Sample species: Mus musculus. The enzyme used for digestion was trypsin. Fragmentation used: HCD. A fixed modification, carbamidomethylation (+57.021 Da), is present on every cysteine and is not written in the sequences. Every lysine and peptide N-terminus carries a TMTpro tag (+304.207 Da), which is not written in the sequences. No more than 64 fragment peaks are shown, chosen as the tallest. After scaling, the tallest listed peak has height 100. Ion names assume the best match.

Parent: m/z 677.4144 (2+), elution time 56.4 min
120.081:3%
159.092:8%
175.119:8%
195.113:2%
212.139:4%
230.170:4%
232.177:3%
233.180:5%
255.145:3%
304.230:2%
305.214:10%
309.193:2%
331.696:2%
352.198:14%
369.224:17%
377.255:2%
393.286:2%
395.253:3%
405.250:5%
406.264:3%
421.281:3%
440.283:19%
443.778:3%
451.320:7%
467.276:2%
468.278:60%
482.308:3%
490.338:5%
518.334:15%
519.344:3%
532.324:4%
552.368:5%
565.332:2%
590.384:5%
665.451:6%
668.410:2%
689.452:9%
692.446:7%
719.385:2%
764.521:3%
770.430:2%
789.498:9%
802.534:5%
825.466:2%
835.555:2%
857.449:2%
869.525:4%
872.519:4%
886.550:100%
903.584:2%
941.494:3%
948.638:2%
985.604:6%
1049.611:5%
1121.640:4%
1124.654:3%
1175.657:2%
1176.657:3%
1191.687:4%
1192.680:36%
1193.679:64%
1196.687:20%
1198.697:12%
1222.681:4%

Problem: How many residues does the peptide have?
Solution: Number of residues: 9.

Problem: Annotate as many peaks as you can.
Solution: y1 at 175.119 | y3 at 369.224 | y4 at 482.308 | y6 at 692.446 | y7 at 789.498 | y7++ at 395.253 | y8 at 886.550 | y8++ at 443.778 | b1 at 468.278 | b2 at 565.332 | b5 at 872.519 | b6 at 985.604 | y2-NH3 at 255.145 | y3-NH3 at 352.198 | y8-NH3 at 869.525 | a1 at 440.283 | parent-H2O++ at 668.410 | int. PP at 195.113 | int. PPPL at 405.250 | int. PPLI at 421.281 | int. PPPLI at 518.334 | cleaved tag at 305.214

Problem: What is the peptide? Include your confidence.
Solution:
  YPPPLIPPR 99%